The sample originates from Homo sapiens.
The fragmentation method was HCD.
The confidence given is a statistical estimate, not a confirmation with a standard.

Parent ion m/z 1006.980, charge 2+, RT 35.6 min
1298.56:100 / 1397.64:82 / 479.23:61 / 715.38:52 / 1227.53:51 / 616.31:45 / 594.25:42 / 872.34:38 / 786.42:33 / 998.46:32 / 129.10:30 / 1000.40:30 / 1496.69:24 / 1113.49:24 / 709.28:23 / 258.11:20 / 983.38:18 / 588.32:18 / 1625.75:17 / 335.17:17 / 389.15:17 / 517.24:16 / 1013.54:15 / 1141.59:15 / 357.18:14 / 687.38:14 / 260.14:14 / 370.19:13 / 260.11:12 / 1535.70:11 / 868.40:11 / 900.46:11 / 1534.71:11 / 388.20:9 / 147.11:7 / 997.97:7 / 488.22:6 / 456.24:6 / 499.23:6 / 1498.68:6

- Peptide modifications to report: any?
  No, nothing to report.

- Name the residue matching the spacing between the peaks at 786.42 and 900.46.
  A residue mass of 114.04, that of asparagine (N), matches the observed gap of 114.04.

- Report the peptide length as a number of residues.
  Residues: 18.

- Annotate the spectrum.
  y1 +K at 147.11, y3 +GM at 335.17, y5 +GS at 479.23, y6 +D at 594.25, y7 +D at 709.28, y8 +Y at 872.34, y9 +Q at 1000.40, y10 +L at 1113.49, y11 +N at 1227.53, y12 +A at 1298.56, y13 +V at 1397.64, y14 +V at 1496.69, y15 +E at 1625.75, b2 +KM at 260.14, b3 +Q at 388.20, b4 +E at 517.24, b5 +V at 616.31, b6 +V at 715.38, b7 +A at 786.42, b8 +N at 900.46, b9 +L at 1013.54, b10 +Q at 1141.59, b13 +YDD at 1534.71, b16(2+) +GSG at 868.40, y1-H2O at 129.10, y9-NH3 at 983.38, b3-H2O at 370.19, b4-H2O at 499.23, a5 at 588.32, precursor-H2O(2+) at 997.97, precursor-NH3(2+) at 998.46, internal-QE at 258.11, internal-MQ at 260.11, internal-QEV at 357.18, internal-MQE at 389.15, internal-QEVV at 456.24, internal-MQEV at 488.22, b13 M+1 at 1535.70

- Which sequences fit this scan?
  KMQEVVANLQYDDGSGMK
Match confidence: 99%